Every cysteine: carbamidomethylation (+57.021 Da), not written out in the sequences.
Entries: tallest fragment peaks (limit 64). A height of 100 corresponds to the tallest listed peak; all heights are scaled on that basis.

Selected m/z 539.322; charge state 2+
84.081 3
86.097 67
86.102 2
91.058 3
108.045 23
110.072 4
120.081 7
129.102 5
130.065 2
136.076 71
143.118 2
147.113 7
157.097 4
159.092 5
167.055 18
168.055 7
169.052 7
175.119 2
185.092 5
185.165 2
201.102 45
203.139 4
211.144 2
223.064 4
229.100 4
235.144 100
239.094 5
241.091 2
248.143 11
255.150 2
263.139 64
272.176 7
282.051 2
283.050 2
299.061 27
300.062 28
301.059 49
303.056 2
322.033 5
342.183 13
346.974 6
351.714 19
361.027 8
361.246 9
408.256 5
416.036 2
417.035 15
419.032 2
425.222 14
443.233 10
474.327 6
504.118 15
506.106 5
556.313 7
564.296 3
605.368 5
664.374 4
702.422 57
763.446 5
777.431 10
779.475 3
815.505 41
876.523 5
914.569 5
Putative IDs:
#1 YVLPMLTIK - secure, 99%
PTMs: none; Molecular formula: C52H88N10O12S; Source protein: Leucine--tRNA ligase, cytoplasmic (LARS1, Q9P2J5)
Annotated peaks: 147.113 [y1], 361.246 [y3], 474.327 [y4], 605.368 [y5], 702.422 [y6], 351.714 [y6²⁺], 815.505 [y7], 408.256 [y7²⁺], 914.569 [y8], 263.139 [b2], 129.102 [y1-H2O], 235.144 [a2], 211.144 [internal LP], 229.100 [internal PM], 342.183 [internal LPM], 443.233 [internal PMLT], 556.313 [internal PMLTI], 84.081 [Imm-K-NH3], 86.097 [Imm-L/I], 136.076 [Imm-Y]

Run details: The biological source of the sample is Homo sapiens. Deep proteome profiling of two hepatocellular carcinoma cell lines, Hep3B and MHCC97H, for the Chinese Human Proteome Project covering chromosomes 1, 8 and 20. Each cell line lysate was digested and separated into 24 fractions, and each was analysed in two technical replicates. Recorded for this sample: run type: fraction series; strain: Hep3B; material: cells; health: hepatocellular carcinoma; method: Q Exactive, data-dependent LC-MS/MS; fraction: fraction 19. The fragments were produced by HCD.